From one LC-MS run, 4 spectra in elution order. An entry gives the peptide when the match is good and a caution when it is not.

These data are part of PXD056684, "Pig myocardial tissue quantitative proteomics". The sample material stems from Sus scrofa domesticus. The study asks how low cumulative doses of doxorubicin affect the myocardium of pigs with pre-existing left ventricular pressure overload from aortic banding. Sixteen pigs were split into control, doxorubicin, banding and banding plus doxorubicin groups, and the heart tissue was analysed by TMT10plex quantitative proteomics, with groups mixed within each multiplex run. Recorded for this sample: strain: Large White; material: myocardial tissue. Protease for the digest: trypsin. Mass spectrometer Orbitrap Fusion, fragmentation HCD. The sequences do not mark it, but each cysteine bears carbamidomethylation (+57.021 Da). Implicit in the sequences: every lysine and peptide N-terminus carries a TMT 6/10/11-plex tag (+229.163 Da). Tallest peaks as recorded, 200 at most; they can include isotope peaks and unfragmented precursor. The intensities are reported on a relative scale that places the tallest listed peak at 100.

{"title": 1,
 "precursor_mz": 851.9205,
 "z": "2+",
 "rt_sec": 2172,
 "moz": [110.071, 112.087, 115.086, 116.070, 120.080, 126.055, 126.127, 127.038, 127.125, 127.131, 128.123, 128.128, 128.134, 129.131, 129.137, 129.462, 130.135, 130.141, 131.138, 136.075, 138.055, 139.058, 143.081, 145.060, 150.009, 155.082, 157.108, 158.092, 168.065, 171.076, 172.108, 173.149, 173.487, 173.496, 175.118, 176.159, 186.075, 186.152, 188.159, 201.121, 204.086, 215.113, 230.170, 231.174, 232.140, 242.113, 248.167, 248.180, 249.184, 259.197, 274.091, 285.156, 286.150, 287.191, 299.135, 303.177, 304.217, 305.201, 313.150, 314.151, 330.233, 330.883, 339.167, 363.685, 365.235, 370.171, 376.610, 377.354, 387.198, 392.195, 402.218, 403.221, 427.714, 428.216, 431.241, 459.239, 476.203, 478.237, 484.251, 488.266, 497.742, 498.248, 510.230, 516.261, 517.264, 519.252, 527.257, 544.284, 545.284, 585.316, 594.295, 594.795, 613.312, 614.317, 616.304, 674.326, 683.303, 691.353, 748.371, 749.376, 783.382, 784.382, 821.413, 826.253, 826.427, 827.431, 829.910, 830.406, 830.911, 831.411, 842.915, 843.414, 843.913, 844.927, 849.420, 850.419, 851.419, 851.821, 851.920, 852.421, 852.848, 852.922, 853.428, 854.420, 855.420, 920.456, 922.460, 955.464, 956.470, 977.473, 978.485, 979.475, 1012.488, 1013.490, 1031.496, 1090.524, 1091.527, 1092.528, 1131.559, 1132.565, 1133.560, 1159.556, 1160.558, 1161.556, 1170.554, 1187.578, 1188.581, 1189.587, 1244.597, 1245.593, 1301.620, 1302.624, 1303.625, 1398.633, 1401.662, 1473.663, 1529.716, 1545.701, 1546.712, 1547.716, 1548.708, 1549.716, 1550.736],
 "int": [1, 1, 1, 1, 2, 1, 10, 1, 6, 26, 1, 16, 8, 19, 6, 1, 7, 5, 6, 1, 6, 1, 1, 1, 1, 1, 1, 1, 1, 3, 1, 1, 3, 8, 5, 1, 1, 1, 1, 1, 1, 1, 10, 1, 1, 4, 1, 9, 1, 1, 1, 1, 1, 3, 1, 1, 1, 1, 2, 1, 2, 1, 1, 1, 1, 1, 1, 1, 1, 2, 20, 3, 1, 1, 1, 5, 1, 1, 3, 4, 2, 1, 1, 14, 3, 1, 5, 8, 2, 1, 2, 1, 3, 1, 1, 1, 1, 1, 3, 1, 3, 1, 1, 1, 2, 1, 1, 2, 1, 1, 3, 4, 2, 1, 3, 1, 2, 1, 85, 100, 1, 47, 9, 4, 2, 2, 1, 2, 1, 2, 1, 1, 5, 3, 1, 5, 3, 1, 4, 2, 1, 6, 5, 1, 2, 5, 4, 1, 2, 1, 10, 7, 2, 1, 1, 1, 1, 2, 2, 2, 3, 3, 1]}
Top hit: GDGGPP(+15.99)GATGFP(+15.99)GAAGR
ID confidence: likely, 75%
Alternatives: another sequence or form, long shot, 25%
Observed mass: 1701.826 Da
Fragment ions: 175.118 y1, 232.140 y2, 303.177 y3, 544.284 y6, 691.353 y7, 748.371 y8, 849.420 y9, 920.456 y10, 977.473 y11, 1090.524 y12, 1187.578 y13, 594.295 y13(2+), 1244.597 y14, 1301.620 y15, 287.191 b1, 402.218 b2, 459.239 b3, 516.261 b4, 613.312 b5, 783.382 b7, 854.420 b8, 955.464 b9, 1012.488 b10, 1159.556 b11, 157.108 y1-H2O, 158.092 y1-NH3, 215.113 y2-NH3, 286.150 y3-NH3, 527.257 y6-NH3, 674.326 y7-NH3, 1170.554 y13-NH3, 1398.633 y16-H2O, 259.197 a1, 488.266 a4, 585.316 a5, 826.427 a8, 1131.559 a11, 842.915 precursor-H2O(2+), 851.920 precursor(2+), 115.086 AA-CO internal, 143.081 AA internal, 155.082 GP internal, 171.076 P(+15.99)G internal, 242.113 P(+15.99)GA internal, 313.150 P(+15.99)GAA internal, 339.167 PP(+15.99)GA internal, 370.171 P(+15.99)GAAG internal, 112.087 imm(R-NH3), 120.080 imm(F), 230.170 cleaved tag, 126.127 tag reporter, 127.125 tag reporter, 127.131 tag reporter, 128.123 tag reporter, 128.128 tag reporter, 128.134 tag reporter, 129.131 tag reporter, 129.137 tag reporter, 130.135 tag reporter, 130.141 tag reporter, 131.138 tag reporter, 231.174 cleaved tag isotope, 314.151 P(+15.99)GAA internal isotope, 403.221 b2 isotope, 517.264 b4 isotope, 545.284 y6 isotope, 594.795 y13(2+) isotope, 614.317 b5 isotope, 749.376 y8 isotope, 784.382 b7 isotope, 827.431 a8 isotope, 843.414 precursor-H2O(2+) isotope, 843.913 precursor-H2O(2+) 2nd isotope, 850.419 y9 isotope, 852.421 precursor(2+) isotope, 852.922 precursor(2+) 2nd isotope, 853.428 precursor(2+) 3rd isotope, 855.420 b8 isotope, 956.470 b9 isotope, 1013.490 b10 isotope, 1091.527 y12 isotope, 1092.528 y12 2nd isotope, 1132.565 a11 isotope, 1133.560 a11 2nd isotope, 1160.558 b11 isotope, 1161.556 b11 2nd isotope, 1188.581 y13 isotope, 1189.587 y13 2nd isotope, 1245.593 y14 isotope, 1302.624 y15 isotope, 1303.625 y15 2nd isotope

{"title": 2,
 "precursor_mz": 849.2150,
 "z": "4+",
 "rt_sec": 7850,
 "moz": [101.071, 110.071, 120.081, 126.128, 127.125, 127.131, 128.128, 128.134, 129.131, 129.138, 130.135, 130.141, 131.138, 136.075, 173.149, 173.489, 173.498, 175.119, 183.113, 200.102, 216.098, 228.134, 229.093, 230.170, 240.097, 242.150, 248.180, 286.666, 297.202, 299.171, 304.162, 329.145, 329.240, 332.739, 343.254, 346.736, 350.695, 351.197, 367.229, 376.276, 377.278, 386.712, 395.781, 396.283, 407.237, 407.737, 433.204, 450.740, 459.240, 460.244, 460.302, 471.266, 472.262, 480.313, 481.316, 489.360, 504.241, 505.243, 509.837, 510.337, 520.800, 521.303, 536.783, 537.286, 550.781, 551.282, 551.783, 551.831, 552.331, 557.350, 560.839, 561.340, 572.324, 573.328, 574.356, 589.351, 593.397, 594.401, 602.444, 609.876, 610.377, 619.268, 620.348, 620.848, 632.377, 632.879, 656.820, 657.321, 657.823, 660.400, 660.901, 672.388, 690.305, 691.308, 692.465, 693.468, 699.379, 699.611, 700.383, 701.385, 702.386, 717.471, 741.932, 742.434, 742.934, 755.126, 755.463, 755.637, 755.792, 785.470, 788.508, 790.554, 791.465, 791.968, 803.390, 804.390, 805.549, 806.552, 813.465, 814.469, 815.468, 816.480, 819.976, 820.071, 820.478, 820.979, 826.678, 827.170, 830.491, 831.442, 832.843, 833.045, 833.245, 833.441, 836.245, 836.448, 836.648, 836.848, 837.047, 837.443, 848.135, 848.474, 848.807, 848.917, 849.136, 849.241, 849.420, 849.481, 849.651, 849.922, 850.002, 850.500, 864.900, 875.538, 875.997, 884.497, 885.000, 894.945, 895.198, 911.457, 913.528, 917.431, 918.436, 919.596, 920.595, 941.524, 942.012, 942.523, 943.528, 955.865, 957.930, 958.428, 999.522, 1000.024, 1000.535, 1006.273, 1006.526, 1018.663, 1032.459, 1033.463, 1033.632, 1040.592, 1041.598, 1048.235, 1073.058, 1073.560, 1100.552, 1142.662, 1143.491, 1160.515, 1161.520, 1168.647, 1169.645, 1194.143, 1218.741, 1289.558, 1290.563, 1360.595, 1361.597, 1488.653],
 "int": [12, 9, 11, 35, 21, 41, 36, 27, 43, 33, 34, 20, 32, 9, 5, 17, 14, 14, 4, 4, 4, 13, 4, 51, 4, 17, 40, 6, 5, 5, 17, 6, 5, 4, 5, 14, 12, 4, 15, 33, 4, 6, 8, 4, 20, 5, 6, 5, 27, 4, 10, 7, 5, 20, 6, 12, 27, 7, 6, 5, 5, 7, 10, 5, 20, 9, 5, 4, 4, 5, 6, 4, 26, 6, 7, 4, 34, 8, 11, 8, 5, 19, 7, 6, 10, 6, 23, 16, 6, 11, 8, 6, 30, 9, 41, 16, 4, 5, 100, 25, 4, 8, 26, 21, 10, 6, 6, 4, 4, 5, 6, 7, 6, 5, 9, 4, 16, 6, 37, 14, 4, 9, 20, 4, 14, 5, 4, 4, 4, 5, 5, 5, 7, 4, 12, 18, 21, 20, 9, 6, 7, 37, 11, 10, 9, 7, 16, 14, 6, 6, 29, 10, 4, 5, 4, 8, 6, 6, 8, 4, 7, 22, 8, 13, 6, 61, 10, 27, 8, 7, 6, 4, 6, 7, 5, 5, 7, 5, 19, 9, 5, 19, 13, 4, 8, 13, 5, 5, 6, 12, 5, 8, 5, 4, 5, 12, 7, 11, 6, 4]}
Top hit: HILVINNSQFDDEGVYTAEVEGKK isolated at M+1
ID confidence: near certain, 99%
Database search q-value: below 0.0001; Observed mass: 3392.831 Da (M+1 peak); Order taken from the database: V20-E21, G22-K23
Fragment ions: 376.276 y1, 790.554 y3, 395.781 y3(2+), 1018.663 y5, 509.837 y5(2+), 574.356 y6(2+), 1218.741 y7, 609.876 y7(2+), 660.400 y8(2+), 741.932 y9(2+), 791.465 y10(2+), 819.976 y11(2+), 884.497 y12(2+), 942.012 y13(2+), 999.522 y14(2+), 1073.058 y15(2+), 367.229 b1, 480.313 b2, 593.397 b3, 297.202 b3(2+), 692.465 b4, 346.736 b4(2+), 805.549 b5, 919.596 b6, 460.302 b6(2+), 1033.632 b7, 560.839 b8(2+), 1006.526 b23(3+), 551.831 b8-H2O(2+), 101.071 imm(Q), 110.071 imm(H), 120.081 imm(F), 136.075 imm(Y), 230.170 cleaved tag, 126.128 tag reporter, 127.125 tag reporter, 127.131 tag reporter, 128.128 tag reporter, 128.134 tag reporter, 129.131 tag reporter, 129.138 tag reporter, 130.135 tag reporter, 130.141 tag reporter, 131.138 tag reporter, 377.278 y1 isotope, 396.283 y3(2+) isotope, 481.316 b2 isotope, 510.337 y5(2+) isotope, 552.331 b8-H2O(2+) isotope, 561.340 b8(2+) isotope, 594.401 b3 isotope, 610.377 y7(2+) isotope, 660.901 y8(2+) isotope, 693.468 b4 isotope, 742.434 y9(2+) isotope, 742.934 y9(2+) 2nd isotope, 791.968 y10(2+) isotope, 806.552 b5 isotope, 820.478 y11(2+) isotope, 820.979 y11(2+) 2nd isotope, 885.000 y12(2+) isotope, 920.595 b6 isotope, 1000.024 y14(2+) isotope, 1000.535 y14(2+) 2nd isotope, 1073.560 y15(2+) isotope

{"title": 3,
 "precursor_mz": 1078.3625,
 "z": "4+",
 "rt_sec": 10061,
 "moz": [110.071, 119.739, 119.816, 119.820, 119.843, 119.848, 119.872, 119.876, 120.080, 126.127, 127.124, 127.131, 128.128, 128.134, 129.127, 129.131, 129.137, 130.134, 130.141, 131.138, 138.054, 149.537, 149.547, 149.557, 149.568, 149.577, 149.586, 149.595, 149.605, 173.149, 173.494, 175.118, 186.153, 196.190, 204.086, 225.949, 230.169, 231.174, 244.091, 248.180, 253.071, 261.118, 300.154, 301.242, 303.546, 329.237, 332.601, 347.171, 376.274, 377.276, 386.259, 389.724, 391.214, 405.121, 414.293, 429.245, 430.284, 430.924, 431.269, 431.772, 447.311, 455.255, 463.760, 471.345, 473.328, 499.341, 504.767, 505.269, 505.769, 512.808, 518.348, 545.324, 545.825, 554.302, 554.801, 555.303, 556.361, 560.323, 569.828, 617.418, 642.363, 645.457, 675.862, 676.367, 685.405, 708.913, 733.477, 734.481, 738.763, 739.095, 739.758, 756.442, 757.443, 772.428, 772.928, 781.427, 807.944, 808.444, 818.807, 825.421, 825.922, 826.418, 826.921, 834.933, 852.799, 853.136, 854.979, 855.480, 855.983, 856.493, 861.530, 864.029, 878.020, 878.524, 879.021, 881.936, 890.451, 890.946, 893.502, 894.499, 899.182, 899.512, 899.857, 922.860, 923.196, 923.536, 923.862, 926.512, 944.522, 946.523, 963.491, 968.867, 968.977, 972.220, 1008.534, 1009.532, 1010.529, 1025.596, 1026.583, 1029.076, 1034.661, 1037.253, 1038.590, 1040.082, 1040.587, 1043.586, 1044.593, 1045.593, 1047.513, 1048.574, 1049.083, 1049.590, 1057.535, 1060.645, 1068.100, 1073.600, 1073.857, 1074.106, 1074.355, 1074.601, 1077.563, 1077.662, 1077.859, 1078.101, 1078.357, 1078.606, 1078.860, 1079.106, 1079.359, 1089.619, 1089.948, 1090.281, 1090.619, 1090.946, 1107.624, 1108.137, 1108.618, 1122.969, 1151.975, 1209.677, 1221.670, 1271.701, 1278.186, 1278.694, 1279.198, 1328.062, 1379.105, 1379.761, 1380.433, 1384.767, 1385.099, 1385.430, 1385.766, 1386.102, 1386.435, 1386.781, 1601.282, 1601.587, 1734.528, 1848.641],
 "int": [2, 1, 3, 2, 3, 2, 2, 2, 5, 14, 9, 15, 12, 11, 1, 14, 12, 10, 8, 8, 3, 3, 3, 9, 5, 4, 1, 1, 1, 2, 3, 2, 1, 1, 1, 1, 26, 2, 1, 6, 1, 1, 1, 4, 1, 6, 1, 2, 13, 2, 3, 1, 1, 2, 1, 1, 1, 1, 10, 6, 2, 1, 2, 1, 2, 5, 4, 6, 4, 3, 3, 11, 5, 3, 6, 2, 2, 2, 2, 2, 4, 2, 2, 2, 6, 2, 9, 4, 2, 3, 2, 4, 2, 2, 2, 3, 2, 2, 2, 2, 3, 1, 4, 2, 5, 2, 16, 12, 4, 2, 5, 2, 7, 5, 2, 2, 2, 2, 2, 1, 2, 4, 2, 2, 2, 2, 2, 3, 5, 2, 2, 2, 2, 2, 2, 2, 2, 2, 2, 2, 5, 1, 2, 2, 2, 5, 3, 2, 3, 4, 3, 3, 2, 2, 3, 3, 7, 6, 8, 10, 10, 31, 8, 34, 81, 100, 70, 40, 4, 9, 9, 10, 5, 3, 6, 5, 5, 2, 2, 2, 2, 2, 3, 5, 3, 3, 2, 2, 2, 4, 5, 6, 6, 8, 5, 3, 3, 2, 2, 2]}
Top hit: VGLGEATSVPGTVKPEDKLEAPELDLDSELRK isolated at M+1
ID confidence: near certain, 99%
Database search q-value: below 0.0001; Observed mass: 4309.421 Da (M+1 peak); Order taken from the database: T7-S8, P10-K14, P15-D17, K18-E20, P22-D25, L26-D27, S28-E29, L30-R31
Fragment ions: 376.274 y1, 645.457 y3, 861.530 y5, 431.269 y5(2+), 545.324 y7(2+), 772.428 y11(2+), 807.944 y12(2+), 738.763 y15(3+), 1278.186 y18(2+), 1089.619 y23(3+), 329.237 b1, 386.259 b2, 499.341 b3, 556.361 b4, 685.405 b5, 756.442 b6, 944.522 b8, 1043.586 b9, 878.020 b14(2+), 1048.574 b17(2+), 899.182 b20(3+), 922.860 b21(3+), 926.512 b8-H2O, 1379.761 b13-H2O, 301.242 a1, 471.345 a3, 1073.600 precursor-H2O(4+), 1073.857 precursor-NH3(4+), 1078.101 precursor(4+), 300.154 LGE internal, 230.169 cleaved tag, 126.127 tag reporter, 127.124 tag reporter, 127.131 tag reporter, 128.128 tag reporter, 128.134 tag reporter, 129.127 tag reporter, 129.131 tag reporter, 129.137 tag reporter, 130.134 tag reporter, 130.141 tag reporter, 131.138 tag reporter, 231.174 cleaved tag isotope, 377.276 y1 isotope, 431.772 y5(2+) isotope, 545.825 y7(2+) isotope, 739.095 y15(3+) isotope, 757.443 b6 isotope, 772.928 y11(2+) isotope, 808.444 y12(2+) isotope, 878.524 b14(2+) isotope, 879.021 b14(2+) 2nd isotope, 899.512 b20(3+) isotope, 923.196 b21(3+) isotope, 923.536 b21(3+) 2nd isotope, 1044.593 b9 isotope, 1045.593 b9 2nd isotope, 1049.083 b17(2+) isotope, 1049.590 b17(2+) 2nd isotope, 1074.106 precursor-NH3(4+) isotope, 1074.355 precursor-NH3(4+) 2nd isotope, 1074.601 precursor-NH3(4+) 3rd isotope, 1078.357 precursor(4+) isotope, 1078.606 precursor(4+) 2nd isotope, 1078.860 precursor(4+) 3rd isotope, 1089.948 y23(3+) isotope, 1090.281 y23(3+) 2nd isotope, 1090.619 y23(3+) 3rd isotope, 1278.694 y18(2+) isotope, 1279.198 y18(2+) 2nd isotope

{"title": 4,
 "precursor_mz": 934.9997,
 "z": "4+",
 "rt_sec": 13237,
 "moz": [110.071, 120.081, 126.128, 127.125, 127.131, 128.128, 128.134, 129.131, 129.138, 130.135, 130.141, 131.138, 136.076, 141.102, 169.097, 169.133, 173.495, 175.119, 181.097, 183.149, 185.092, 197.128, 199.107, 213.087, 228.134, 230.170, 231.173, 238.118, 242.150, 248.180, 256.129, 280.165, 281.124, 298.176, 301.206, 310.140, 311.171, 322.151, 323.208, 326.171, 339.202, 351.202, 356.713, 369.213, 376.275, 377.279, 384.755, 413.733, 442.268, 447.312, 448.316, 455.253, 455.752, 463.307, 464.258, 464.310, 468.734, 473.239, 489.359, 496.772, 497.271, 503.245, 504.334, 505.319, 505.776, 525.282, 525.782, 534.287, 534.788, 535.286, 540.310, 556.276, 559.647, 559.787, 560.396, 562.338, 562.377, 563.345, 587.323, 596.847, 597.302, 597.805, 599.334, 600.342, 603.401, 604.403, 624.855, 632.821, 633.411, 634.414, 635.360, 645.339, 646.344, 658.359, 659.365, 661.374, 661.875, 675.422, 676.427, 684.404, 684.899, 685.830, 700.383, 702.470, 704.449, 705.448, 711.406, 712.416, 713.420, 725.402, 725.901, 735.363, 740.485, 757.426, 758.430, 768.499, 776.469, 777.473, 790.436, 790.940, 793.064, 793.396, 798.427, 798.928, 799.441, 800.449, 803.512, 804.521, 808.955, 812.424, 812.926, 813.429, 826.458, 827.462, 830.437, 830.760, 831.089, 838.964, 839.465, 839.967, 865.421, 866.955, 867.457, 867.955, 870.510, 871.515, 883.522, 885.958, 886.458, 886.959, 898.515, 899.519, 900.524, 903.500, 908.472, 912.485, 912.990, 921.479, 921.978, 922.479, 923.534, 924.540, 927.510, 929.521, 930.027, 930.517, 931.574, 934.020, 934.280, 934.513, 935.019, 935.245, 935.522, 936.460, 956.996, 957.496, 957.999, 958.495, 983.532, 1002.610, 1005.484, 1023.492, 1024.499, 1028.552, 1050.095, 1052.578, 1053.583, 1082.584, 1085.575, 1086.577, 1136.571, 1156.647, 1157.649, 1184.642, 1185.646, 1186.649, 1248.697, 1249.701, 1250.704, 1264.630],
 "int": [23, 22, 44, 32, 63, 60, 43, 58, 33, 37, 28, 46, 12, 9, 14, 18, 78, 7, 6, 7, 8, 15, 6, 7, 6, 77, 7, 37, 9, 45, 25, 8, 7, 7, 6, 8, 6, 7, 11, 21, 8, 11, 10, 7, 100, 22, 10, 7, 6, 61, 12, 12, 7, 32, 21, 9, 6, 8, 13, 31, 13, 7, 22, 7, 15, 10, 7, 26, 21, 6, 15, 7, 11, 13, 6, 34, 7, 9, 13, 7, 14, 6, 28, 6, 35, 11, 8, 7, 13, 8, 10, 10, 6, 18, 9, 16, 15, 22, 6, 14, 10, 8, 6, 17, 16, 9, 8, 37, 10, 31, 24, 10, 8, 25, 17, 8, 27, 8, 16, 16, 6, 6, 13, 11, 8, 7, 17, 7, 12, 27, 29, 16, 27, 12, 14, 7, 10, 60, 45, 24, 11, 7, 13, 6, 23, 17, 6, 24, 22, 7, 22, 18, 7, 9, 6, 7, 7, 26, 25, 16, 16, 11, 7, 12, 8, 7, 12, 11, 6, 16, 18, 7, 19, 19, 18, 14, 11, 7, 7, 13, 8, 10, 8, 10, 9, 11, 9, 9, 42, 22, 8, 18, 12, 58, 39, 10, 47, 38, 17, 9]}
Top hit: NYTQEASLGALQNLTAGSGPM(+15.99)PTSVAQTVVQK isolated at M+1
ID confidence: likely, 65%
Alternatives: NYTQEASLGALQNLTAGSGPMP(+15.99)TSVAQTVVQK isolated at M+1, long shot, 10%; NYTQEASLGALQNLTAGSGP(+15.99)MPTSVAQTVVQK isolated at M+1, long shot, 10%
Observed mass: 3735.970 Da (M+1 peak)
Fragment ions under the best match: 376.275 y1, 504.334 y2, 603.401 y3, 702.470 y4, 803.512 y5, 931.574 y6, 1002.610 y7, 865.421 b5, 1023.492 b7, 1136.571 b8, 1264.630 b10, 1005.484 b7-H2O, 136.076 imm(Y), 230.170 cleaved tag, 126.128 tag reporter, 127.125 tag reporter, 127.131 tag reporter, 128.128 tag reporter, 128.134 tag reporter, 129.131 tag reporter, 129.138 tag reporter, 130.135 tag reporter, 130.141 tag reporter, 131.138 tag reporter, 231.173 cleaved tag isotope, 377.279 y1 isotope, 604.403 y3 isotope, 804.521 y5 isotope, 1024.499 b7 isotope